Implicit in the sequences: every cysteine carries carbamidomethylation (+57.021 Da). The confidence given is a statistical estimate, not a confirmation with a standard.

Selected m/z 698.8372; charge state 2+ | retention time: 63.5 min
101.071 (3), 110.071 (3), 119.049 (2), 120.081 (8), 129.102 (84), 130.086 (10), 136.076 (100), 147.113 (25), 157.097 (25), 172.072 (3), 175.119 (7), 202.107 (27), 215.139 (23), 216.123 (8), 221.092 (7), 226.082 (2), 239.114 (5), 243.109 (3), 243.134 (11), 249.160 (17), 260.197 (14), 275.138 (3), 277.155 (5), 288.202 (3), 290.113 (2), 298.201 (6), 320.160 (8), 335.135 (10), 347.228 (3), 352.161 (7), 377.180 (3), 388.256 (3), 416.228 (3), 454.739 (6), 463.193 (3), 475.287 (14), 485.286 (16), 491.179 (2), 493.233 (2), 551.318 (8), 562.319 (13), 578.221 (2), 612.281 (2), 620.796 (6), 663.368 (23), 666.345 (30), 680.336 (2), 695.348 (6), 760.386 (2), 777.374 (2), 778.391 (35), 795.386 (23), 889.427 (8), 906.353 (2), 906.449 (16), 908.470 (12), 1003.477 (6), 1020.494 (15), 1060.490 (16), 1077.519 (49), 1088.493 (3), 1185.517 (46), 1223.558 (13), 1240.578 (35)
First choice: (carb)-IYGNQDTSSQLK
Probability correct: 99%
Modifications: carbamylation on the N-terminus; Chemical formula: C58H93N17O23; Calculated monoisotopic mass: 1395.6630 Da; Matched intensity: 64%; From protein: Inter-alpha-trypsin inhibitor heavy chain H2 (ITIH2, P19823); Measured neutral mass: 1395.660 Da
Annotated peaks: y1 at 147.11 | y2 at 260.20 | y3 at 388.26 | y4 at 475.29 | y5 at 562.32 | y6 at 663.37 | y7 at 778.39 | y8 at 906.45 | y9 at 1020.49 | y10 at 1077.52 | y11 at 1240.58 | y11 2+ at 620.80 | b1 at 157.10 | b2 at 320.16 | b3 at 377.18 | y1-NH3 at 130.09 | y7-H2O at 760.39 | y8-NH3 at 889.43 | y9-NH3 at 1003.48 | y10-NH3 at 1060.49 | y11-NH3 at 1223.56 | y11-NH3 2+ at 612.28 | a1 at 129.10 | internal GN at 172.07 | internal YG at 221.09 | internal NQ at 243.11 | internal YGN at 335.14 | internal YGNQ at 463.19 | imm. Q at 101.07 | imm. Y at 136.08

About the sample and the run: Origin (species): Homo sapiens. Proteins were digested with trypsin. Fragmentation type: HCD.